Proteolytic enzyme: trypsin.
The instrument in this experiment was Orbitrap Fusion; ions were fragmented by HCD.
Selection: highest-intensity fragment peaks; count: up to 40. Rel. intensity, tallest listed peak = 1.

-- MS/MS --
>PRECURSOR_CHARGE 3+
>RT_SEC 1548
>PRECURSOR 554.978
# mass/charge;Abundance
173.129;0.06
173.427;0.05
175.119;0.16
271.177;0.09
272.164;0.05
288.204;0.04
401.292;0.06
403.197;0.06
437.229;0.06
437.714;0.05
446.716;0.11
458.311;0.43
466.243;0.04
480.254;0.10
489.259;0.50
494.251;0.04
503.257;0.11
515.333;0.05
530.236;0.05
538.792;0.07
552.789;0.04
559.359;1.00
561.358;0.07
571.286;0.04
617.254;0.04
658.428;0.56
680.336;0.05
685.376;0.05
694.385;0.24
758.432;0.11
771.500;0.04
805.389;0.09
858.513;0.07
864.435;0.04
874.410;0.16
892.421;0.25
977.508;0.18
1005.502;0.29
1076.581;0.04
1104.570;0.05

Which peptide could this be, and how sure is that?
FKEREDSIVTGIIR
Conf.: secure

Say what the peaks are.
y1 = 175.119; y2-NH3 = 271.177; TGI internal = 272.164; y2 = 288.204; y3 = 401.292; b6^2+ = 403.197; b7-H2O^2+ = 437.714; b7^2+ = 446.716; y4 = 458.311; b8-H2O^2+ = 494.251; b8^2+ = 503.257; b9^2+ = 552.789; y5 = 559.359; y6 = 658.428; y12-H2O^2+ = 685.376; y12^2+ = 694.385; y13^2+ = 758.432; b6 = 805.389; b7-H2O = 874.410; b7 = 892.421; a8 = 977.508; b8 = 1005.502; a9 = 1076.581; b9 = 1104.570

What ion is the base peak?
At m/z 559.359: y5, corresponding to the last 5 residues (TGIIR), charge 1+.

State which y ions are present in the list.
y1, y2, y3, y4, y5, y6, y12 and y13.

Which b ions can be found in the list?
b6, b7, b8 and b9.

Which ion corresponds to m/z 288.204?
m/z: 288.204 | Ion: y2 | Description: the last 2 residues (IR), charge 1+